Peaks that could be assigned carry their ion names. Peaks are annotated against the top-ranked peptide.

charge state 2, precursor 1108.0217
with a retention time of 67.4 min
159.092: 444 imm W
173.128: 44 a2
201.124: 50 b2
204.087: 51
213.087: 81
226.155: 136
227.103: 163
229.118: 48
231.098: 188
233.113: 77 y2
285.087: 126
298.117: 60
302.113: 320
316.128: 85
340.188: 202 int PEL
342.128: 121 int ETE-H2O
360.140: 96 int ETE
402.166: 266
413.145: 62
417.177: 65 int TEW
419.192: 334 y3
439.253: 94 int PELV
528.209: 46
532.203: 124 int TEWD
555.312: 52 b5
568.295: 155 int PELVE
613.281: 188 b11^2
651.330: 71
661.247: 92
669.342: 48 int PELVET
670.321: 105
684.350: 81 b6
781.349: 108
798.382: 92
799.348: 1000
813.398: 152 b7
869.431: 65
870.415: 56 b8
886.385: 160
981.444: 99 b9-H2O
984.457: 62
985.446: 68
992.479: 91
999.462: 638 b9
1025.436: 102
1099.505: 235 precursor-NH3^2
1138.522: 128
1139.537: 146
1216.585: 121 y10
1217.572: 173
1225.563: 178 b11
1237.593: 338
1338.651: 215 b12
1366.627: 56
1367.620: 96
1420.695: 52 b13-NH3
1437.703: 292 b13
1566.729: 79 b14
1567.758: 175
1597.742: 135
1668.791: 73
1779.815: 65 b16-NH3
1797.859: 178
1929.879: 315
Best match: LSPKEEEGEPELVETEWDV
Conf.: 0.99
Calculated mass: 2214.0216 Da; Mass error: +3.3 ppm; Cleavages seen: 12 of 18; Neutral mass: 2214.029 Da; Termini: one end was not made by the enzyme; Order not shown by the fragments: L1-S2, P3-E5, P10-E11, T15-E16, D18-V19

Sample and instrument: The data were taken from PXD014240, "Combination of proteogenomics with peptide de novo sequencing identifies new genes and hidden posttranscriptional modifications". Species of origin: Sordaria macrospora. Recorded for this sample: strain: R19027 (wild type); genotype: wild type; genome: PRJNA391581; material: mycelium; time: 7 days; medium: BMM liquid medium; method: trypsin digestion, pH 8. The sample was digested using trypsin.